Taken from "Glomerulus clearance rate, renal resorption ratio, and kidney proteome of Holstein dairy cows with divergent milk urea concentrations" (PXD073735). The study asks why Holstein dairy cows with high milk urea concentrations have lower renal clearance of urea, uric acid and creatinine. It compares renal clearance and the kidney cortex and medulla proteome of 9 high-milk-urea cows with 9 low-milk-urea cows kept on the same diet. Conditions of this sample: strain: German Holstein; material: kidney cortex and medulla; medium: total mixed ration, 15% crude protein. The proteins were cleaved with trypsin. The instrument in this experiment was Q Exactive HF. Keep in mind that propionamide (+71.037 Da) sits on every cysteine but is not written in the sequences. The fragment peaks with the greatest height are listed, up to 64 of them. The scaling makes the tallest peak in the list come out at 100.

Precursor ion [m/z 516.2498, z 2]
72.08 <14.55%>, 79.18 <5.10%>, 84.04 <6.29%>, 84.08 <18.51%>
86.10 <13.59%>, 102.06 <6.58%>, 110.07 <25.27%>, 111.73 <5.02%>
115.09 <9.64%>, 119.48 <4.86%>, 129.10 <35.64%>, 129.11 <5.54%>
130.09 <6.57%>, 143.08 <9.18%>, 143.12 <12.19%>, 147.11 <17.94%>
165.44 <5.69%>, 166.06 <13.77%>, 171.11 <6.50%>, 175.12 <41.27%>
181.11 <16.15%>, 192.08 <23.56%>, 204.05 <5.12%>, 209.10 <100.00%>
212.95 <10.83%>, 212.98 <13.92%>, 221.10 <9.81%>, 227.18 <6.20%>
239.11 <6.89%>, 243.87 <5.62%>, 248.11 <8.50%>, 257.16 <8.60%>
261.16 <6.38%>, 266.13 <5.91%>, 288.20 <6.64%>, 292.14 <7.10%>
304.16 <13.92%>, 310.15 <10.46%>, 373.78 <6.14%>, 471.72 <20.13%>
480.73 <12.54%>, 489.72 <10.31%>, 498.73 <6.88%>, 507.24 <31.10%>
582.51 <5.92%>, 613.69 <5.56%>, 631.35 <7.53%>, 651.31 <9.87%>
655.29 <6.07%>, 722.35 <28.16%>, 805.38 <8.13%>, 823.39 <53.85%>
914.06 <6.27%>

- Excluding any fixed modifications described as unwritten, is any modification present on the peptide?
  No, there is none to report.

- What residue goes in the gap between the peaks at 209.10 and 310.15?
  The interval measures 101.05 and matches threonine (T), residue mass 101.05.

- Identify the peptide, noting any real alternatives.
  AHTAAFEER, 0.99

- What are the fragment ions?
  {"209.10": "b2", "823.39": "y7", "175.12": "y1", "507.24": "prec-H2O++", "722.35": "y6", "110.07": "immonium H", "471.72": "y8-H2O++", "181.11": "a2", "304.16": "y2", "480.73": "y8++", "310.15": "b3", "651.31": "y5", "221.10": "int. HT-H2O", "115.09": "int. AA-CO", "143.08": "int. AA", "805.38": "y7-H2O", "292.14": "b3-H2O", "239.11": "int. HT", "102.06": "immonium E", "84.04": "immonium E-H2O", "129.11": "immonium R"}

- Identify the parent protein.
  Plectin (PLEC, A0A3Q1MRS3), residues 451 to 459.